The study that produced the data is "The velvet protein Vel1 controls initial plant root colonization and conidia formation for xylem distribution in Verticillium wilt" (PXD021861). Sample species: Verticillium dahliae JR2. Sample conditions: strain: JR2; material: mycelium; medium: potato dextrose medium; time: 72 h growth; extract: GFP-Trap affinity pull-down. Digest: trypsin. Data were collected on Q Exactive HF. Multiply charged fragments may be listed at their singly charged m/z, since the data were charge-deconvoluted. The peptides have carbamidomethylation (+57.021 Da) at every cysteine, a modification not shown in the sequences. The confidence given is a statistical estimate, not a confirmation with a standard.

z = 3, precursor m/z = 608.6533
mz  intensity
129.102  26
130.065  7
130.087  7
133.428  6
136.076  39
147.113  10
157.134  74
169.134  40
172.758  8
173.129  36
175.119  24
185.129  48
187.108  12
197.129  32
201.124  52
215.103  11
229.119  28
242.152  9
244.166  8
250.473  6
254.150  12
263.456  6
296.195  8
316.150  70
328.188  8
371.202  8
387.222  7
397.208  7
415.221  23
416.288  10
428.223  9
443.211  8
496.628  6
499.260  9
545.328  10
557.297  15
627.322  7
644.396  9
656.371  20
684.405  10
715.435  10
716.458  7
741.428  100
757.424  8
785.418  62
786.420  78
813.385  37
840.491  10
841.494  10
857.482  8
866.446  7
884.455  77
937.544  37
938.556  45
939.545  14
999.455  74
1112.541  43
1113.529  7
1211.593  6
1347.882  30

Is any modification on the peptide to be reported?
No reportable modification.

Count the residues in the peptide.
Residue count: 18.

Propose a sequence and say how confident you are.
ALISLDVLDAGEQAGHSK
ID confidence: 99%

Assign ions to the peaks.
999.455 (y10), 157.134 (a2), 316.150 (SLD internal), 185.129 (b2), 1112.541 (y11), 813.385 (y8), 129.102 (y1-H2O), 415.221 (SLDV internal), 147.113 (y1), 499.260 (y5), 428.223 (y4), 328.188 (LDV internal), 371.202 (y3), 443.211 (DVLD internal), 627.322 (y6), 130.087 (y1-NH3), 1211.593 (y12)